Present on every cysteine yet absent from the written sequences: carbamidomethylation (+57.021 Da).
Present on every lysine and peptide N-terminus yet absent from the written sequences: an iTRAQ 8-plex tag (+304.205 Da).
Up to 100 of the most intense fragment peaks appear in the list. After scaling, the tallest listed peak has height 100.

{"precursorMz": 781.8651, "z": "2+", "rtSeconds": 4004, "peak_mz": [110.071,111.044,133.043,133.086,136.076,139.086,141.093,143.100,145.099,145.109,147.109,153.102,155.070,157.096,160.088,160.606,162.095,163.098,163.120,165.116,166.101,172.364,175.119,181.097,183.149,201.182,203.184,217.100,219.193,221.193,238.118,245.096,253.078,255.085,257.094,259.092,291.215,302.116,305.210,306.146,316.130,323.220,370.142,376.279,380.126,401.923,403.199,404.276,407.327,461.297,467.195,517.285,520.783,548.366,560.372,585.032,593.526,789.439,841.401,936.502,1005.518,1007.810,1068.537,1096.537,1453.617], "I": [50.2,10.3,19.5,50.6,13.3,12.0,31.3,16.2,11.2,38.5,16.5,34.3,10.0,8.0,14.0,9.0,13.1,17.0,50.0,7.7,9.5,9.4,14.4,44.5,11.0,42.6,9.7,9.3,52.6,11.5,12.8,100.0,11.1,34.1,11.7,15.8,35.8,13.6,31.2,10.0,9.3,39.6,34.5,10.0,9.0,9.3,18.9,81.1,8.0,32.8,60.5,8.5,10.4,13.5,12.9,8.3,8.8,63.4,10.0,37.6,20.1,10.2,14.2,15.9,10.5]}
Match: VGVNDFCPM(+15.99)GF
Match probability: 95%
Also possible: VGVNDFCP(+15.99)MGF - 5%
The site of the modification is ambiguous.
PTMs: oxidation on M9
Elemental formula: C62[13C]7H103N16[15N]O20S2
Calculated monoisotopic mass: 1561.7212 Da
Mass error: -3.5 ppm
Share of listed intensity explained: 31%
Taxon: Homo sapiens
Measured neutral mass: 1561.716 Da
Order not fixed by the main ion series: N4-D5, M9-F11
Fragment ions, assuming the first: b1 404.276 | b5 789.439 | y4 467.195 | b6 936.502 | y3 370.142 | b2 461.297 | tag ion 305.210 | C(cam) immonium 133.043 | y4-CH4SO 403.199 | b7 1096.537 | a7 1068.537 | int(PM(+15.99)G) 302.116 | b3 560.372 | y3-CH4SO 306.146 | a1 376.279

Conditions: Sample species: Homo sapiens. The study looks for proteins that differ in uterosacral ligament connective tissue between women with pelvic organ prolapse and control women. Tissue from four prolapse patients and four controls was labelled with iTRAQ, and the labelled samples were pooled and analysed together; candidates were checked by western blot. Sample conditions: material: uterosacral ligament connective tissue. Protein cleavage by trypsin. Instrument: Q Exactive.